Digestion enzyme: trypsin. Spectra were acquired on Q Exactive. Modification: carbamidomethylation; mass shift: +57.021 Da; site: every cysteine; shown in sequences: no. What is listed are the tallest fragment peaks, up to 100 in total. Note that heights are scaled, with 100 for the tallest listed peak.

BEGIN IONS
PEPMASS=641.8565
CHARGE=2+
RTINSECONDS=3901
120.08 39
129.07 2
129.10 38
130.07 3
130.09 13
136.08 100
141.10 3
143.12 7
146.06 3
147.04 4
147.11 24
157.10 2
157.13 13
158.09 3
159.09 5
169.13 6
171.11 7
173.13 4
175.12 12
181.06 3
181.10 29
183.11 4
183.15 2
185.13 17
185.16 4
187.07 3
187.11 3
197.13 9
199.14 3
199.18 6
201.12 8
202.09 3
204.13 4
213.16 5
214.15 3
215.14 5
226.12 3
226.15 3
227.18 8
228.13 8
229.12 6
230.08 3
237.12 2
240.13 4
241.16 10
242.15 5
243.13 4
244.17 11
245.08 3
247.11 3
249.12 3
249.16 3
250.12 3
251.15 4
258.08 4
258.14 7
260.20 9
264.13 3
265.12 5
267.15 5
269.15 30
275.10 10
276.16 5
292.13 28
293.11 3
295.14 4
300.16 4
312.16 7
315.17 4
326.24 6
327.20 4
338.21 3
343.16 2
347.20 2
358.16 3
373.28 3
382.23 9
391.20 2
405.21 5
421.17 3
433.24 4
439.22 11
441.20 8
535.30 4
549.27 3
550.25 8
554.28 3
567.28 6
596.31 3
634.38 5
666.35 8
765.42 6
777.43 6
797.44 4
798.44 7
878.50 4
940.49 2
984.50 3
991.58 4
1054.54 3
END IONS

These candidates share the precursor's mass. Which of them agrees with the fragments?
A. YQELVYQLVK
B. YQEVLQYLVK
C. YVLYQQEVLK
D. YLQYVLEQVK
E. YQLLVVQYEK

YQLLVVQYEK, option E.

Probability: 99%
Peak identities:
129.10 → y1-H2O
130.09 → y1-NH3
136.08 → imm(Y)
147.11 → y1
258.14 → y2-H2O
264.13 → a2
275.10 → b2-NH3
276.16 → y2
292.13 → b2
326.24 → LLV internal
327.20 → VVQ internal
391.20 → VQY internal
405.21 → b3
439.22 → y3
549.27 → y4-H2O
550.25 → y4-NH3
567.28 → y4
666.35 → y5
765.42 → y6
878.50 → y7
991.58 → y8